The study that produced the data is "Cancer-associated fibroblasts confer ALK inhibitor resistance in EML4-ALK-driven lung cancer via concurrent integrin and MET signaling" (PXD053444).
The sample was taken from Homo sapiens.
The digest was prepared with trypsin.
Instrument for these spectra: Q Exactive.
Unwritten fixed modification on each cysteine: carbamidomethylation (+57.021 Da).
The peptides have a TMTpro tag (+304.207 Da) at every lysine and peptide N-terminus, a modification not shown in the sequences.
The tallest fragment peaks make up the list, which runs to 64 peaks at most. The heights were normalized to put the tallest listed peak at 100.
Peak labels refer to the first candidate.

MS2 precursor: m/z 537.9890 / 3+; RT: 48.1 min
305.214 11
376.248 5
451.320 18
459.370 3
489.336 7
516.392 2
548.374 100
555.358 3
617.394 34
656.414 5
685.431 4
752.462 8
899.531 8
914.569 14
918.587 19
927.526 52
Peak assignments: whole tag = 305.214, b(1) = 376.248, y(1) = 451.320, b(2) = 489.336, y(2) = 548.374, b(3) = 617.394, y(3) = 685.431, a(5) = 899.531, b(5) = 927.526
Candidates:
1. ALQYFHPK (confident)
PTMs: only the fixed ones
Elemental formula: C65[13C]14H120N14[15N]4O17
Calculated monoisotopic mass: 1610.9430 Da
Mass error: +1.3 ppm
Backbone bonds with an ion: 6 of 7
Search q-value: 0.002
Organism: Homo sapiens
Observed mass: 1610.945 Da